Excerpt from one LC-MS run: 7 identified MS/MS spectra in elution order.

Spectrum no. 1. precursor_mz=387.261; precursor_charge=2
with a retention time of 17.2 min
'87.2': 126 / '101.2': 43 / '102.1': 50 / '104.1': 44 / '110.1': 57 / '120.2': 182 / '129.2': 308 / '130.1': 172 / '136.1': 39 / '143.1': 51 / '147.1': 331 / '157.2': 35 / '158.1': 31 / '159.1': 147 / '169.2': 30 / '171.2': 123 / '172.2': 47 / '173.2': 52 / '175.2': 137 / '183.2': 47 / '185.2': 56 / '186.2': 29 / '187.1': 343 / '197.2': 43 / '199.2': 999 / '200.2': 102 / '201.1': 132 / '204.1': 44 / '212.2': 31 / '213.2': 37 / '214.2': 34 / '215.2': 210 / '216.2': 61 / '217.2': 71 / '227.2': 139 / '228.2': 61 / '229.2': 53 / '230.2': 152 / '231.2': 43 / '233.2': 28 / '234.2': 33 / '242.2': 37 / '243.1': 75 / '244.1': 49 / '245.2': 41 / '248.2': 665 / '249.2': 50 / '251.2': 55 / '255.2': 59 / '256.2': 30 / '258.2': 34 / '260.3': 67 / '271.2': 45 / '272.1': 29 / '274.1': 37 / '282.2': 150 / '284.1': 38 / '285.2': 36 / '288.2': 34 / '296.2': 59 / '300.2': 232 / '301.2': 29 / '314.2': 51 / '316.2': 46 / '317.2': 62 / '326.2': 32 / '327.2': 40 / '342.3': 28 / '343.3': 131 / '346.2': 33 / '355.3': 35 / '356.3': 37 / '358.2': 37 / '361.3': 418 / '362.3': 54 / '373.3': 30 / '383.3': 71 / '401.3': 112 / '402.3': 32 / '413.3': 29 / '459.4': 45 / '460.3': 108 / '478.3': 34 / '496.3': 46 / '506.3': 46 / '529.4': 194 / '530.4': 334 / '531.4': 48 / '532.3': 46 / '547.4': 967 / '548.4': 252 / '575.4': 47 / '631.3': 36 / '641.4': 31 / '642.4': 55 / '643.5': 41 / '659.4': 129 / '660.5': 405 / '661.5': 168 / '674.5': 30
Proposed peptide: IISVLTK
Confidence in the match: probable, 95%
Monoisotopic mass: 772.5058 Da
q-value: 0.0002
Protein: phosphoribosylglycinamide formyltransferase 1 (Nmar_1114, A9A4N2)
Taxon: Nitrosopumilus maritimus
Assignments:
199.2 → a2
547.4 → y5
248.2 → y2
361.3 → y3
660.5 → y6
530.4 → y5-NH3
147.1 → y1
129.2 → y1-H2O
548.4 → y5+i
529.4 → y5-H2O
661.5 → y6+i
230.2 → y2-H2O
227.2 → b2
343.3 → y3-H2O
460.3 → y4
296.2 → b3-H2O
642.4 → y6-H2O
362.3 → y3+i
314.2 → b3
531.4 → y5-NH3+i
413.3 → b4

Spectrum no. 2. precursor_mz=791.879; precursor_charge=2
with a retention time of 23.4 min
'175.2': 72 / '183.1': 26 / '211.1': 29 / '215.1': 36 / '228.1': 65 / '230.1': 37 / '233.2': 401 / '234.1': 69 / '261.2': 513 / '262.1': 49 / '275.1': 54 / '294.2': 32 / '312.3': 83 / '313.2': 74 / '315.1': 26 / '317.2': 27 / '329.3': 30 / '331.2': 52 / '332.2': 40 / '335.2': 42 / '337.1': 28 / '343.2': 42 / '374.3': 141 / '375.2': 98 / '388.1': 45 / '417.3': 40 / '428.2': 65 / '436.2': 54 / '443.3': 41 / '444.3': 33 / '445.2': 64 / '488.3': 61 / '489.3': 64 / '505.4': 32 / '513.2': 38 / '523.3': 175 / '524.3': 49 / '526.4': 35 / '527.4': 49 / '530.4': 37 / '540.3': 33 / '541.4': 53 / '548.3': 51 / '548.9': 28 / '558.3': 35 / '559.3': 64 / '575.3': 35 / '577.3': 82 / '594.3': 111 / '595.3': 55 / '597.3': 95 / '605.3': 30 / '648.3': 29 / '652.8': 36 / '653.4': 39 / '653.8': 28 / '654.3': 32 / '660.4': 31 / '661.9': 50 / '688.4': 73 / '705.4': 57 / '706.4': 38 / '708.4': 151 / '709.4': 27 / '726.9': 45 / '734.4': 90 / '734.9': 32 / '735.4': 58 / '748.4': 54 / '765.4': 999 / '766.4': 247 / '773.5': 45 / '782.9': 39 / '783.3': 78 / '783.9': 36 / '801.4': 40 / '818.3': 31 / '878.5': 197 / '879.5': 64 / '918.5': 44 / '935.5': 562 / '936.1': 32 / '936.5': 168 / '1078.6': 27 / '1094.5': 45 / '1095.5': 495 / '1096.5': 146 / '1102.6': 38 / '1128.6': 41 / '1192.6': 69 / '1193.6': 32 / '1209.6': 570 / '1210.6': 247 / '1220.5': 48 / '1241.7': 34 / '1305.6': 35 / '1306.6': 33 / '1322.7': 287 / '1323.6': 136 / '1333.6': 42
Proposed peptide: IFLNC(cam)GIGNASTC(cam)R
Confidence in the match: secure, 99%
Monoisotopic mass: 1581.7392 Da
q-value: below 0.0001
Protein: GTP cyclohydrolase III (gch3, A9A632)
Taxon: Nitrosopumilus maritimus
Assignments:
765.4 → y7
1209.6 → y11
935.5 → y9
261.2 → b2
1095.5 → y10
233.2 → a2
1322.7 → y12
1210.6 → y11+i
766.4 → y7+i
878.5 → y8
523.3 → y4
708.4 → y6
1096.5 → y10+i
374.3 → b3
1323.6 → y12+i
594.3 → y5
577.3 → y5-NH3
688.4 → b6-NH3
175.2 → y1
1192.6 → y11-NH3
879.5 → y8+i
488.3 → b4
705.4 → b6
595.3 → y5+i
748.4 → y7-NH3
436.2 → y3
524.3 → y4+i
918.5 → y9-NH3
335.2 → y2
801.4 → b7-NH3
1305.6 → y12-NH3
1306.6 → y12-NH3+i
505.4 → y4-H2O
1193.6 → y11-NH3+i
648.3 → b5
709.4 → y6+i
317.2 → y2-H2O

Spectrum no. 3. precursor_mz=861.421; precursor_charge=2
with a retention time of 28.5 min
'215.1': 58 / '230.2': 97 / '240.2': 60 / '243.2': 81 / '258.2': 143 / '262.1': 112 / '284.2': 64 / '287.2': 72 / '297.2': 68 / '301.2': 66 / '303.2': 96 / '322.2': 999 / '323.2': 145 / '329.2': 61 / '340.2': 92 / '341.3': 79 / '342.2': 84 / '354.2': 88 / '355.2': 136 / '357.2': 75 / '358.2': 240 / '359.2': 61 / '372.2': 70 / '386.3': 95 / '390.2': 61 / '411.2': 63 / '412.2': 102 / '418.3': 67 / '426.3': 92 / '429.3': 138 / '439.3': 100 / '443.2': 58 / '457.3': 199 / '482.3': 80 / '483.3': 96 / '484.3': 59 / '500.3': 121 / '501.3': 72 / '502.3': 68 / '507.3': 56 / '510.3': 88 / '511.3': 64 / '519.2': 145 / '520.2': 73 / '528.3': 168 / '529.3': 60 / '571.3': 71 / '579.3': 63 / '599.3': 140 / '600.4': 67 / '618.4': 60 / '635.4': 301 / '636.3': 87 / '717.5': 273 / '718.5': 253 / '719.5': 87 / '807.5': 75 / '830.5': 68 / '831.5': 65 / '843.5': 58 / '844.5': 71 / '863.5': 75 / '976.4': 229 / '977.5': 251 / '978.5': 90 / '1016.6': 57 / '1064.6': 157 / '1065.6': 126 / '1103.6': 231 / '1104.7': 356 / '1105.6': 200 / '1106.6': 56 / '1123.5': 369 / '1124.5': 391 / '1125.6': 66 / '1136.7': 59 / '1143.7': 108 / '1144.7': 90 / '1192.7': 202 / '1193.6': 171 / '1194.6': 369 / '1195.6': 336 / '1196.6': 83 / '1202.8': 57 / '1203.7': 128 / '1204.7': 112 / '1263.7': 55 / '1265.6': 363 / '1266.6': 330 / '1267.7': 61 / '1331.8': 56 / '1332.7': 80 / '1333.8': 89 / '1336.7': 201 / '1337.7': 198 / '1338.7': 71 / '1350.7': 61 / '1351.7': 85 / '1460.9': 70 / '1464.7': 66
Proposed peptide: ELESAGASGIFLEDQR
Confidence in the match: probable, 90%
Next best: GVTGAAAAFDPEPTDFR, outside chance, 5%
Monoisotopic mass: 1720.8268 Da
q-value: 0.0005
Protein: Methylisocitrate lyase (Nmar_0256, A9A324)
Taxon: Nitrosopumilus maritimus
Assignments (first sequence):
977.5 → y8
1192.7 → y11
1193.6 → y11+i
1064.6 → y9
1065.6 → y9+i
303.2 → y2
978.5 → y8+i
354.2 → b3-H2O
243.2 → b2
1332.7 → y13-H2O
807.5 → y6
372.2 → b3
418.3 → y3
1350.7 → y13
215.1 → a2
1263.7 → y12

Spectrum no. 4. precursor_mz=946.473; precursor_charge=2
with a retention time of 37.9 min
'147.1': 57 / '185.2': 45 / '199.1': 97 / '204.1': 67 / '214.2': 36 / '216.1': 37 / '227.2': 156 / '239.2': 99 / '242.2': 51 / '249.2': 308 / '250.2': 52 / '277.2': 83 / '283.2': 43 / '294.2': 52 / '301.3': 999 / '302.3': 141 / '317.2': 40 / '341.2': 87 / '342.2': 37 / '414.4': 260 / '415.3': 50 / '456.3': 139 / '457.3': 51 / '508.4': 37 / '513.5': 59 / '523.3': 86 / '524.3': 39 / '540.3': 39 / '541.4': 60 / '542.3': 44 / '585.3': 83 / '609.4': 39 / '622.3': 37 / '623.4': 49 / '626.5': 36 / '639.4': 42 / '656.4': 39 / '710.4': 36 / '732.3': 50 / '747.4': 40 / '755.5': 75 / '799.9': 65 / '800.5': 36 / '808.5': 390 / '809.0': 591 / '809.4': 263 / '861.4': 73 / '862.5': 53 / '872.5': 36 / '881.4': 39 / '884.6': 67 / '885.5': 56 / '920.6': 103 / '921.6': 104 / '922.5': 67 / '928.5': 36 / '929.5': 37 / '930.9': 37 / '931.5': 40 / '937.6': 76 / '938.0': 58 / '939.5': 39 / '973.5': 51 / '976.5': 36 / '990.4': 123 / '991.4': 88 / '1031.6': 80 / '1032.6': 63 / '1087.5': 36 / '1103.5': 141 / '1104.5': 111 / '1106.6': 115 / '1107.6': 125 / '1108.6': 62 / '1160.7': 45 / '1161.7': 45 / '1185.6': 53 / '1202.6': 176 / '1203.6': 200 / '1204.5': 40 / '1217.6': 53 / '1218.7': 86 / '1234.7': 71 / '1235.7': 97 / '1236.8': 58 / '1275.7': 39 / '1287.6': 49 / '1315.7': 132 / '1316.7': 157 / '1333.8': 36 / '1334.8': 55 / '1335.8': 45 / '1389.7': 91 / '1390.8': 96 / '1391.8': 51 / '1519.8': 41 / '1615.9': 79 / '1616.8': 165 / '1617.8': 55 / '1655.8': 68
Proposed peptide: YIPENDEFEEIVLPGK
Confidence in the match: secure, 99%
Monoisotopic mass: 1890.9251 Da
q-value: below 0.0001
Protein: Copper resistance D domain protein (Nmar_1652, A9A1N3)
Taxon: Nitrosopumilus maritimus
Assignments:
301.3 → y3
808.5 → y14(2+)
249.2 → a2
414.4 → y4
990.4 → b8-H2O
1390.8 → y12+i
1389.7 → y12
277.2 → b2
1031.6 → y9
1615.9 → y14
937.6 → precursor-H2O(2+)
755.5 → y7
861.4 → b7
884.6 → y8
204.1 → y2
1032.6 → y9+i
513.5 → y5
147.1 → y1
415.3 → y4+i
732.3 → b6
1160.7 → y10
283.2 → y3-H2O
1275.7 → y11
609.4 → y6-NH3
626.5 → y6

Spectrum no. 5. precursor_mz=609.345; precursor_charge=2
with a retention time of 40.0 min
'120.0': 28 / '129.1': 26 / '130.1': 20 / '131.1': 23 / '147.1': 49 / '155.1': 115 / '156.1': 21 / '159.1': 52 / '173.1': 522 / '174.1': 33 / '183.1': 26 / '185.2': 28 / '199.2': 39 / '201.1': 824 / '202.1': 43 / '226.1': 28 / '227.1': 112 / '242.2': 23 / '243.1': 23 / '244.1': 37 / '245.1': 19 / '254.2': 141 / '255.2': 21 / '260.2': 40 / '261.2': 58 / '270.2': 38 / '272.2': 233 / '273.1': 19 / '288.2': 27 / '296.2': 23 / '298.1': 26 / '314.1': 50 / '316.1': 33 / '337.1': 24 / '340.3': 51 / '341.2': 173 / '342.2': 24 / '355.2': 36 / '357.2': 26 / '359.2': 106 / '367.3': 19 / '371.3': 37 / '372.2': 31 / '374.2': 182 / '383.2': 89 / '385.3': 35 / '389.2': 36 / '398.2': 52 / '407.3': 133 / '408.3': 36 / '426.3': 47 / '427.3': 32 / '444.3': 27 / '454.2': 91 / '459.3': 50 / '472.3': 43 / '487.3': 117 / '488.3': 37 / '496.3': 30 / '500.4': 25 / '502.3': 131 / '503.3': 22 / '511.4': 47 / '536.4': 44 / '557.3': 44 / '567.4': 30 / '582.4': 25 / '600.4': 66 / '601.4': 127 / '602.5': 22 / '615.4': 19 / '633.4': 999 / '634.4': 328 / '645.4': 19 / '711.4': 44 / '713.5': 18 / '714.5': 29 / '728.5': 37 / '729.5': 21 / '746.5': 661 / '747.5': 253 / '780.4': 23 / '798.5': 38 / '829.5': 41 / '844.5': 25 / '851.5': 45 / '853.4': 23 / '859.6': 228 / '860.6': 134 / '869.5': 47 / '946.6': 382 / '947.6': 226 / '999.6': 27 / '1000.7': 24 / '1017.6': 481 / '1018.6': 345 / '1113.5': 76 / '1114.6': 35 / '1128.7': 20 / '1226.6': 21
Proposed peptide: AEASILPEFLK
Confidence in the match: secure, 99%
Monoisotopic mass: 1216.6703 Da
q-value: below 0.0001
Protein: Proton-translocating NADH-quinone oxidoreductase, chain L (Nmar_0285, A9A3Z7)
Taxon: Nitrosopumilus maritimus
Assignments:
633.4 → y5
201.1 → b2
746.5 → y6
173.1 → a2
1017.6 → y9
946.6 → y8
1018.6 → y9+i
634.4 → y5+i
747.5 → y6+i
272.2 → b3
859.6 → y7
947.6 → y8+i
374.2 → y6(2+)
341.2 → b4-H2O
254.2 → b3-H2O
860.6 → y7+i
407.3 → y3
359.2 → b4
454.2 → b5-H2O
147.1 → y1
536.4 → y4
472.3 → b5
260.2 → y2
728.5 → y6-H2O
244.1 → a3
389.2 → y3-H2O
408.3 → y3+i
567.4 → b6-H2O
120.0 → immonium F
444.3 → a5
999.6 → y9-H2O
129.1 → y1-H2O
183.1 → b2-H2O
242.2 → y2-H2O
1128.7 → y10-H2O
615.4 → y5-H2O

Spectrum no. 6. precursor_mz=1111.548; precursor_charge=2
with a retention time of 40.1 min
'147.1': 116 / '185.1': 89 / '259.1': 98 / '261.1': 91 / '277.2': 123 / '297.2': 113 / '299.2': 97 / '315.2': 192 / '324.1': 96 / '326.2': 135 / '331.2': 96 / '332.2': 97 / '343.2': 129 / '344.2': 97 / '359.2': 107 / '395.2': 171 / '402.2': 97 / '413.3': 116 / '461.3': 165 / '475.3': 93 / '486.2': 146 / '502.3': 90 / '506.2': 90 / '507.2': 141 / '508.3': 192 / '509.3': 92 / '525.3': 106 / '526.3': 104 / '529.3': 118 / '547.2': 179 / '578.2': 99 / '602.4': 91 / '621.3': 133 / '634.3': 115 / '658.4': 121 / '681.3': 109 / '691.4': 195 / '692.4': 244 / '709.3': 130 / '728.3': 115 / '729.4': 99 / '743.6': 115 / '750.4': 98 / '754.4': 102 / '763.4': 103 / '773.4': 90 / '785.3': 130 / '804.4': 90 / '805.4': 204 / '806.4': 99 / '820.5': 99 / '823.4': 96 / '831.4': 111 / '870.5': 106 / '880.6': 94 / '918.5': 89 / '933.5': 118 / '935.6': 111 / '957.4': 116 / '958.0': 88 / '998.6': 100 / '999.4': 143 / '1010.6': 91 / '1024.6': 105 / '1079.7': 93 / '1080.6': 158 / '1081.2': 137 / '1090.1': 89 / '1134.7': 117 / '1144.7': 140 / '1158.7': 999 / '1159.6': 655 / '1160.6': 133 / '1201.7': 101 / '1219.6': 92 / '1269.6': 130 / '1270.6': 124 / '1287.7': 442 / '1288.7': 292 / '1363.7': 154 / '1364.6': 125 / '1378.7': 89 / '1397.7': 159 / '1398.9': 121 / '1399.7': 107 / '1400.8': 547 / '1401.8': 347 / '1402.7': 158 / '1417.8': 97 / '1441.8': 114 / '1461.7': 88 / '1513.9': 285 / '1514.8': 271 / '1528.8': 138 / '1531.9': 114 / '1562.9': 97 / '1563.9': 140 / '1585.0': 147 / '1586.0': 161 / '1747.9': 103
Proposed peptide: NSIC(cam)YAIIEPQGIEMVDAAK
Confidence in the match: secure, 99%
Monoisotopic mass: 2221.0759 Da
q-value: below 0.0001
Protein: NFACT RNA-binding domain-containing protein (Nmar_0055, A9A546)
Taxon: Nitrosopumilus maritimus
Assignments:
1158.7 → y11
1159.6 → y11+i
1400.8 → y13
1287.7 → y12
1401.8 → y13+i
1288.7 → y12+i
1513.9 → y14
1514.8 → y14+i
692.4 → b6-NH3
805.4 → b7-NH3
691.4 → b6-H2O
315.2 → b3
1586.0 → y15+i
1585.0 → y15
621.3 → b5-NH3
1269.6 → y12-H2O
709.3 → b6
933.5 → y9
147.1 → y1
634.3 → y6
1441.8 → b13-H2O
297.2 → b3-H2O
935.6 → b8
681.3 → a6
1747.9 → y16
763.4 → y7
806.4 → b7-NH3+i
475.3 → b4
804.4 → b7-H2O
185.1 → b2-NH3
918.5 → b8-NH3

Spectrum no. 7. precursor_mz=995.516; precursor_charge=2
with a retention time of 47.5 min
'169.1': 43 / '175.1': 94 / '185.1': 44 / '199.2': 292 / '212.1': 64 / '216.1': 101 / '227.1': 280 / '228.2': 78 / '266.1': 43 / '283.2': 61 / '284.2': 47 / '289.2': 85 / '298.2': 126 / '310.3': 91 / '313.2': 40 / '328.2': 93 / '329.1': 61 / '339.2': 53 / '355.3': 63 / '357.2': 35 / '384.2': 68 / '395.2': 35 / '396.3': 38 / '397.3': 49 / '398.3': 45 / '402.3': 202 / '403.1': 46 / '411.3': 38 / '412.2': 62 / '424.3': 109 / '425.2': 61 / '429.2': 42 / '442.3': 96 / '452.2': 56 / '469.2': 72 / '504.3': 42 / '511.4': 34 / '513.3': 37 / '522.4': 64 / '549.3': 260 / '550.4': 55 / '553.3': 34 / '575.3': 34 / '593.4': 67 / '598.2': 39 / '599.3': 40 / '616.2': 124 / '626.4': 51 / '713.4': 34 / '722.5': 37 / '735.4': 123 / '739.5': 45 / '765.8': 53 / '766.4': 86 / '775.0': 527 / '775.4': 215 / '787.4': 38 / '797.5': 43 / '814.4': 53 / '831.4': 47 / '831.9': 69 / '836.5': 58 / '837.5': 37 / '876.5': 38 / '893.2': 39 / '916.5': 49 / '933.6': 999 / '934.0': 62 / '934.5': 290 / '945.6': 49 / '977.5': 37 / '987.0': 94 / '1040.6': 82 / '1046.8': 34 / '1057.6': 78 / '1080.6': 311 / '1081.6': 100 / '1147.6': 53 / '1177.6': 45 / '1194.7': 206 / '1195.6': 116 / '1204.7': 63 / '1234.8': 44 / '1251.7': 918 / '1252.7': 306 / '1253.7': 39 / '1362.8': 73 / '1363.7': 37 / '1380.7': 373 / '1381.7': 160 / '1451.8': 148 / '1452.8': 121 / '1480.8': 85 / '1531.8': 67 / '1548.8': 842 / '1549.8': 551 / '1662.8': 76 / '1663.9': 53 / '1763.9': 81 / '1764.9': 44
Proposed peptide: LITNPAEGNFPTWFLNR
Confidence in the match: secure, 99%
Monoisotopic mass: 1989.0108 Da
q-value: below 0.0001
Protein: Small ribosomal subunit protein uS13 (rps13, A9A437)
Taxon: Nitrosopumilus maritimus
Assignments:
933.6 → y7
1251.7 → y10
1548.8 → y13
1549.8 → y13+i
775.0 → y13(2+)
1380.7 → y11
1080.6 → y8
1252.7 → y10+i
199.2 → a2
227.1 → b2
549.3 → y4
1194.7 → y9
402.3 → y3
1381.7 → y11+i
1451.8 → y12
735.4 → y5
1452.8 → y12+i
1195.6 → y9+i
424.3 → b4-H2O
1081.6 → y8+i
442.3 → b4
175.1 → y1
328.2 → b3
310.3 → b3-H2O
289.2 → y2
1040.6 → b10-NH3
1763.9 → y15
1057.6 → b10
1662.8 → y14
1362.8 → y11-H2O
384.2 → y3-H2O
593.4 → b6-NH3
1531.8 → y13-NH3
522.4 → b5-NH3
836.5 → y6
550.4 → y4+i
1663.9 → y14+i
626.4 → y10(2+)
916.5 → y7-NH3
403.1 → y3+i
739.5 → b7
1177.6 → y9-NH3
1764.9 → y15+i
722.5 → b7-NH3
837.5 → y6+i
511.4 → a5

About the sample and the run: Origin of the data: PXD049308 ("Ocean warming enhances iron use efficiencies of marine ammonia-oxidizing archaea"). Sampled organism(s): Nitrosopumilus maritimus SCM1. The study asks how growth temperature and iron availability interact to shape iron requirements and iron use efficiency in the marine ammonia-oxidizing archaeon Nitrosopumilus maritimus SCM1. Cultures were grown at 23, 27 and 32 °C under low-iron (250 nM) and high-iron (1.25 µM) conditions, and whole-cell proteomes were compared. Mid-exponential cells; proteins extracted by modified bead-beating method, trypsin digested; LC-MS/MS on Dionex nanoLC coupled to Thermo Orbitrap Fusion. Sample conditions: strain: SCM1; material: whole cells; medium: trace metal clean medium with 1 mM ammonia. Cleavage enzyme: trypsin. Source instrument: Orbitrap Fusion. MS2 resolution: low (0.5 m/z tolerance).